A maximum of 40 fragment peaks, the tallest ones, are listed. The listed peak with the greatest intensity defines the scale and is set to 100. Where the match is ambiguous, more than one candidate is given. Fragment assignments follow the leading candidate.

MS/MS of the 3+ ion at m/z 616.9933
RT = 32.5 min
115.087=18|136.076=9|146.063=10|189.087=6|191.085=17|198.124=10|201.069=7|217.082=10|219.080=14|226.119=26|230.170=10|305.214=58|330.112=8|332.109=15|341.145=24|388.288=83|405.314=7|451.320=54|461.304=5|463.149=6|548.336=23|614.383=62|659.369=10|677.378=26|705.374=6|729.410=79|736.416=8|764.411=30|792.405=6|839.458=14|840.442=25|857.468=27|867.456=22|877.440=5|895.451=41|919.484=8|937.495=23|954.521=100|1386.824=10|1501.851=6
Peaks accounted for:
451.320 y1 +K(+304.21)
614.383 y2 +Y
729.410 y3 +D
857.468 y4 +Q
954.521 y5 +P
1386.824 y6 +K(+304.21)
1501.851 y7 +D
219.080 b2 +MS
463.149 b4 +ED
895.451 b5 +K(+304.21)
839.458 y4-H2O
840.442 y4-NH3
937.495 y5-NH3
201.069 b2-H2O
330.112 b3-H2O
877.440 b5-H2O
191.085 a2
867.456 a5
189.087 int. SE-CO
198.124 int. PQ-CO
217.082 int. SE
226.119 int. PQ
332.109 int. SED
341.145 int. PQD
548.336 int. DK(+304.21)
659.369 int. EDK(+304.21)-H2O
677.378 int. EDK(+304.21)
764.411 int. SEDK(+304.21)
136.076 imm Y
305.214 cleaved tag
Candidate: MSEDK(+304.21)PQDYK(+304.21) (0.99)
Formula: C68[13C]14H131N15[15N]4O26S; Share of listed intensity explained: 83%; Cleavages seen: 8 of 9; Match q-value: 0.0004; Organism: Rattus norvegicus; Order taken from the database: M1-S2

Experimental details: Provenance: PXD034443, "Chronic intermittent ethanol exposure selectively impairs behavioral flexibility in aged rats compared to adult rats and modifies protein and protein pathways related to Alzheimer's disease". The analysed material came from Rattus norvegicus. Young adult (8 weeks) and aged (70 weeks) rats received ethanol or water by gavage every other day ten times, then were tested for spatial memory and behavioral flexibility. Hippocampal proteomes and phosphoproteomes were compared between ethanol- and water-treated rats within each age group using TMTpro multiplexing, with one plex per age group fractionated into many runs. Conditions of this sample: material: hippocampus; time: young adult (8 weeks old at start); tmt mix: ethanol gavage and water gavage rats; fraction: 15. For digestion, trypsin was used. Acquisition was done on Q Exactive HF.